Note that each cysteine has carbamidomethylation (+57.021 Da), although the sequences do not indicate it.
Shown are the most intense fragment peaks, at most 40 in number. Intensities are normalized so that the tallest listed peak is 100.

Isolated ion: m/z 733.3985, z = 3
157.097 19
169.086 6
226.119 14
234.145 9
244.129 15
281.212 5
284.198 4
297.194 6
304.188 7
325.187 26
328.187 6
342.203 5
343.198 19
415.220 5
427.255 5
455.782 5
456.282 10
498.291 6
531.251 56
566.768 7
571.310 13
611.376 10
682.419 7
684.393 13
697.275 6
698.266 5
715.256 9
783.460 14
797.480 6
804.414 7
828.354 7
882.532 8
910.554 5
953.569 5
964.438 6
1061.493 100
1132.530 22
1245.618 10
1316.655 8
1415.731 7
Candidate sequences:
  (carb)-LSVLDLVVALAPCADEAAISK (99%)
Modifications: carbamylation on the N-terminus
Molecular formula: C96H164N24O32S
Calculated mass: 2197.1664 Da
Share of listed intensity explained: 82%
Backbone bonds with an ion: 14 of 20
Protein match: RRP12-like protein (RRP12, Q5JTH9)
Protein's organism: Homo sapiens
Observed mass: 2197.174 Da
Stretches of unproven order: A14-I19, S20-K21
Explained peaks: b1 at 157.10; b2-H2O at 226.12; y2 at 234.15; b2 at 244.13; internal VAL at 284.20; b3-H2O at 325.19; internal VLD at 328.19; internal LDL at 342.20; b3 at 343.20; internal SVLD at 415.22; internal DLVV at 427.26; b4 at 456.28; y10++ at 531.25; y11++ at 566.77; b5 at 571.31; b6 at 684.39; b7 at 783.46; y8 at 804.41; b8 at 882.53; b9 at 953.57; y9 at 964.44; y10 at 1061.49; y11 at 1132.53; y12 at 1245.62; y13 at 1316.66; y14 at 1415.73

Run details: Sample: Homo sapiens. The proteins were cleaved with trypsin. Precursor fragmentation: HCD.